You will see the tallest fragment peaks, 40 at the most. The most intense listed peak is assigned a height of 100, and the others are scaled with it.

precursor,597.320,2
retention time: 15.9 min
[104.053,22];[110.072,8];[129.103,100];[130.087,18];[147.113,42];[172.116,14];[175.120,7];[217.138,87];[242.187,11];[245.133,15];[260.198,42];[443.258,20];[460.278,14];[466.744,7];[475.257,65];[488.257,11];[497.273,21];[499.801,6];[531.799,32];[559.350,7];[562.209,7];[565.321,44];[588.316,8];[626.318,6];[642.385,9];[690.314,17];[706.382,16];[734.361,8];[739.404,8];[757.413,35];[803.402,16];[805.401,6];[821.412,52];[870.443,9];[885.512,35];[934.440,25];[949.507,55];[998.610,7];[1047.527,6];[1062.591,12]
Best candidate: MLKDM(ox)VAEIK (secure, 99%)
PTMs: oxidation on M5
Chemical formula: C51H92N12O16S2
Calculated mass: 1192.6196 Da
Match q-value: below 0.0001
Precursor neutral mass: 1192.625 Da
Order not shown by the fragments: none
Peak identities: y1-H2O 129.103, a2 217.138, y8²⁺ 475.257, y8 949.507, y7 821.412, p-CH4SO²⁺ 565.321, y2 260.198, y1 147.113, y7-CH4SO 757.413, y8-CH4SO 885.512, y9²⁺ 531.799, b8 934.440, Imm-M 104.053, y8-CH4SO²⁺ 443.258, y1-NH3 130.087, y7-H2O 803.402, y6 706.382, b2 245.133, y4 460.278, y9 1062.591, y2-H2O 242.187, b4 488.257, b8-CH4SO 870.443, y6-CH4SO 642.385, b6 734.361, p-H2O²⁺ 588.316, y5 559.350, y8-NH3²⁺ 466.744, y9-CH4SO²⁺ 499.801, b9 1047.527, b7 805.401

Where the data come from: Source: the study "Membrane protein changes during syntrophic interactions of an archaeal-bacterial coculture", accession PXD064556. Species listed for the study: Nitratidesulfovibrio vulgaris str. Hildenborough and Methanococcus maripaludis S2. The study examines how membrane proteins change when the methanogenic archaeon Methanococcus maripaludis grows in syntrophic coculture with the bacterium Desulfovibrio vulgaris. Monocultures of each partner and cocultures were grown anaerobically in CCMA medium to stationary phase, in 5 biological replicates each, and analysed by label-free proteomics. Sample details: material: whole cells; medium: CCMA medium, anaerobic, 37 °C; time: stationary phase. The peptides come from proteins digested with trypsin. Instrument: Orbitrap Exploris 480 (fragmentation by HCD).